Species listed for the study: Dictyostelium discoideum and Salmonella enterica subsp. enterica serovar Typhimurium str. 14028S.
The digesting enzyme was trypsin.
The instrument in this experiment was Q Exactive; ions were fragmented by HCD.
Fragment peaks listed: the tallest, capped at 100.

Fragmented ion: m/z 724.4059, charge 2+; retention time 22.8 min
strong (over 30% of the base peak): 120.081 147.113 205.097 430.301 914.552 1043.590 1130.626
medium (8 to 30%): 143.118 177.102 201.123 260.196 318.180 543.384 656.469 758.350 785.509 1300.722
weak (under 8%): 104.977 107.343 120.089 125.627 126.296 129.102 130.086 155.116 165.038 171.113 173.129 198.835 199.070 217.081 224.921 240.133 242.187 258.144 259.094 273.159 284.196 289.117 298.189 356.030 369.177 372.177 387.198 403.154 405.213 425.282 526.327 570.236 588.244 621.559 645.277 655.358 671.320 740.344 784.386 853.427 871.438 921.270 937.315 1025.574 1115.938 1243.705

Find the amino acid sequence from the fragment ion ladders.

For the precursor at m/z 724.4059 in charge state 2+, the neutral mass is 1446.797 Da.

y series, read from the C-terminus, beginning at water plus a proton (19.018):
y1 147.113: +128.095 = K
y2 260.196: +113.083 = L/I
y4 430.301: +170.105 = a gap that could be A + V, or G + L/I
y5 543.384: +113.083 = L/I
y6 656.469: +113.085 = L/I
y7 785.509: +129.040 = E
y8 914.552: +129.043 = E
y9 1043.590: +129.038 = E
y10 1130.626: +87.036 = S
y11 1243.705: +113.079 = L/I
y12 1300.722: +57.017 = G
From the last y ion up to MH+: 147.08 = F

b series, N-terminal end first, starting from the mass of a proton (1.007):
b2 205.097: +204.090 = a gap that could be F + G
b3 318.180: +113.083 = L/I
b4 405.213: +87.033 = S

Together the steps give FGLSEEELL[gap 170.105]LK, with each open stretch written as its mass. Mass does not tell L from I, so L stands for either.

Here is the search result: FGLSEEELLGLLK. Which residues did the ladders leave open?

170.105 Da is GL, whose residues add up to 170.106.
Peptide mass: 1446.797 Da (calculated).

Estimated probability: 99%
Fragment annotation: 120.081 = imm(F), 1130.626 = y_10, 205.097 = b_2, 430.301 = y_4, 914.552 = y_8, 1043.590 = y_9, 147.113 = y_1, 785.509 = y_7, 543.384 = y_5, 656.469 = y_6, 260.196 = y_2, 1300.722 = y_12, 318.180 = b_3, 177.102 = a_2, 143.118 = internal-GL-CO, 201.123 = internal-LS, 129.102 = y_1-H2O, 217.081 = internal-SE, 258.144 = internal-GLS, 284.196 = internal-LLG, 1025.574 = y_9-H2O, 1243.705 = y_11, 405.213 = b_4, 173.129 = internal-LS-CO, 199.070 = internal-SE-H2O, 387.198 = b_4-H2O, 130.086 = y_1-NH3, 372.177 = internal-EEL, 240.133 = internal-GLS-H2O, 171.113 = internal-GL, 259.094 = internal-EE, 242.187 = y_2-H2O